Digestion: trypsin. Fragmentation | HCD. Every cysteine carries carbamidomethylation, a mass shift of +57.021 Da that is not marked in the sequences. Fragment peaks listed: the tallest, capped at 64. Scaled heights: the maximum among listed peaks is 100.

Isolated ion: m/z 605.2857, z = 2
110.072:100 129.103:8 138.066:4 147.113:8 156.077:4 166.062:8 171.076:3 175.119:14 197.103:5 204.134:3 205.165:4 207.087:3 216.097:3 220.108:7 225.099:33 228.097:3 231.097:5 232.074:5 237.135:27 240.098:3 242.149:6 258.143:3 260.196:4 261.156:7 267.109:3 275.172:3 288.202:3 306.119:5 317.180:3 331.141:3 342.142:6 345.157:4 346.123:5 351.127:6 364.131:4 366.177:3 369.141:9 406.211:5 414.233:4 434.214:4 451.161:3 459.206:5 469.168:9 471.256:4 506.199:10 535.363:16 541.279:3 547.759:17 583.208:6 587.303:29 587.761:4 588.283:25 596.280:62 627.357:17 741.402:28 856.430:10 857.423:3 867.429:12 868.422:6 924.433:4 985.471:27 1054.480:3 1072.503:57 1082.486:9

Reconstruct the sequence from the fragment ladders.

The precursor appears at m/z 605.2857 with charge 2+; its neutral mass is 1208.557 Da.

Beginning at water plus a proton (19.018), read the y ions from the C-terminus:
y1 175.119: +156.101 = R
y2 288.202: +113.083 = L/I
y 627.357: +339.155 = residues left unassigned
y 741.402: +114.045 = N
y 856.430: +115.028 = D
y 985.471: +129.041 = E
y 1072.503: +87.032 = S
From the final y ion to the whole peptide (MH+): 137.06 = H

From a start of one proton (1.007), the b ions read from the N-terminal end:
b2 225.099: +224.092 = a gap that may be H + S (this step gives no order)
b4 469.168: +244.069 = a gap that may be D + E, or M(+15.99) + P (this step gives no order)
b5 583.208: +114.040 = N

Together the steps give HSEDN(339.155 Da)LR, with each open stretch written as its mass. L stands for leucine or isoleucine, which have the same mass.

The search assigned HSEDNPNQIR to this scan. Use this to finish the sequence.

339.155 Da is PNQ, whose residues add up to 339.154.
Whole peptide: calculated 1208.553 Da, measured 1208.557.

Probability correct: 99%
Marked peaks: immonium H = 110.07, y1 = 175.12, a2 = 197.10, b2-H2O = 207.09, b2 = 225.10, int(QI) = 242.15, y2 = 288.20, b4-H2O = 451.16, b4 = 469.17, b5 = 583.21, prec-H2O^2 = 596.28, y5 = 627.36, y6 = 741.40, y7 = 856.43, y8 = 985.47, y9 = 1072.50